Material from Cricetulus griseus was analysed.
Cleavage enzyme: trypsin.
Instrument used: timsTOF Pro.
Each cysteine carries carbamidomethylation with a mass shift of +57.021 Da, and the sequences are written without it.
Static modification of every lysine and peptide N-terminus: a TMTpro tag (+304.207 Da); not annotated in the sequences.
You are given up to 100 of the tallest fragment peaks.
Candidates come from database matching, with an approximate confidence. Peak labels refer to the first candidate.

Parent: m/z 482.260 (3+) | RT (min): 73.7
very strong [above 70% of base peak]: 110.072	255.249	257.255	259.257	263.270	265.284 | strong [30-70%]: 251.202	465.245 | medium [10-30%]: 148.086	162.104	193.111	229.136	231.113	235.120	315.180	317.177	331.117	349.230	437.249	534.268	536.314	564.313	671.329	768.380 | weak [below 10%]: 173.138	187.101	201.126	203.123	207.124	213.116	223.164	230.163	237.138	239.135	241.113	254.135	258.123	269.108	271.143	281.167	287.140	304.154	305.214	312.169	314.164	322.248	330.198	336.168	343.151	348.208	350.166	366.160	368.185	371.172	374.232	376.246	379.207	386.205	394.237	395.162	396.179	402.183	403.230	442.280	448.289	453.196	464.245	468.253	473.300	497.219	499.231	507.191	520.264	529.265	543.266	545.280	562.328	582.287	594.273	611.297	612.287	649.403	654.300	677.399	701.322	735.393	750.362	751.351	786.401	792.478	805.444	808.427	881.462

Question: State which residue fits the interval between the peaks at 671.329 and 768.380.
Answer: gap=97.051; residue=proline (P); residue mass=97.053

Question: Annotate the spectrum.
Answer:
403.230: y3
534.268: y4
671.329: y5
336.168: y5++
768.380: y6
881.462: y7
465.245: b1
564.313: b2
677.399: b3
386.205: y3-NH3
193.111: y3-H2O++
654.300: y5-NH3
751.351: y6-NH3
437.249: a1
536.314: a2
649.403: a3
366.160: internal PHM
497.219: internal HMVE
594.273: internal PHMVE
110.072: immonium H
305.214: cleaved tag

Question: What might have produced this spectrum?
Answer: CVLPHMVER 98%